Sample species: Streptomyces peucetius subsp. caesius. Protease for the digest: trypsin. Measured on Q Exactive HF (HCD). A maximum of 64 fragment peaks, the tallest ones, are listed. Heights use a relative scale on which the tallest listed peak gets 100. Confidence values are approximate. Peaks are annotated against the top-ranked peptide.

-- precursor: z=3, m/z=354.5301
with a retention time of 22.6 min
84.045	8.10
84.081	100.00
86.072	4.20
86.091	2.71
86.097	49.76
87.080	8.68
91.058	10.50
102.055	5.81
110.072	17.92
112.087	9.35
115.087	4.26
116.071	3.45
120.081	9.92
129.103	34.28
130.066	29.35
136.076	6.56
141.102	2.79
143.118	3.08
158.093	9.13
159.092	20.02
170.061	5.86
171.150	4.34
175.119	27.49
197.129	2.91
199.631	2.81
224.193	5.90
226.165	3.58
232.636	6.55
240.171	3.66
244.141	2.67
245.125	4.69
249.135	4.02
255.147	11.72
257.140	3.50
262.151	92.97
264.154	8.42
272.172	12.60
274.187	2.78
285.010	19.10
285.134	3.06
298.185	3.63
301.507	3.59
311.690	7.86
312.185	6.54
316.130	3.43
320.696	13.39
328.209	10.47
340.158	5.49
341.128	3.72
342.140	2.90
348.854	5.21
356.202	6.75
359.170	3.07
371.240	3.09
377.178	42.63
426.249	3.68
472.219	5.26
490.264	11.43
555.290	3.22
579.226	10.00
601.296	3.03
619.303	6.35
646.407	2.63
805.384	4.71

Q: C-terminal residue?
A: Residue: arginine (R).

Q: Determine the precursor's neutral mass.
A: Subtract 1.00728 from the m/z and multiply the result by 3: 1060.568 Da.

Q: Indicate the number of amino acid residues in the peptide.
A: It has 8 residues.

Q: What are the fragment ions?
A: imm(E-H2O) = 84.045; imm(K-NH3) = 84.081; imm(L/I) = 86.097; imm(E) = 102.055; imm(R-NH3) = 112.087; b2^2 = 129.103; y1-NH3 = 158.093; imm(W) = 159.092; y1 = 175.119; b2-NH3 = 240.171; y2-H2O = 244.141; y2-NH3 = 245.125; y2 = 262.151; int. WE = 316.130; precursor-NH3^3 = 348.854; y3-H2O = 359.170; y3 = 377.178; b3-NH3 = 426.249; y4 = 490.264; b4-NH3 = 555.290; y5-H2O = 601.296; y5 = 619.303; y6 = 805.384

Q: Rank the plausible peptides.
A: KKWELDSR
P(correct): 99%

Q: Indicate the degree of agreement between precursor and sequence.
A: Referenced to the computed m/z of 354.5295, the error is +1.8 ppm.

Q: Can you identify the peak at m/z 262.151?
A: At m/z 262.151 the ion is y2, which denotes the last 2 residues (SR), charge 1+.

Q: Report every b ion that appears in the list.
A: b2.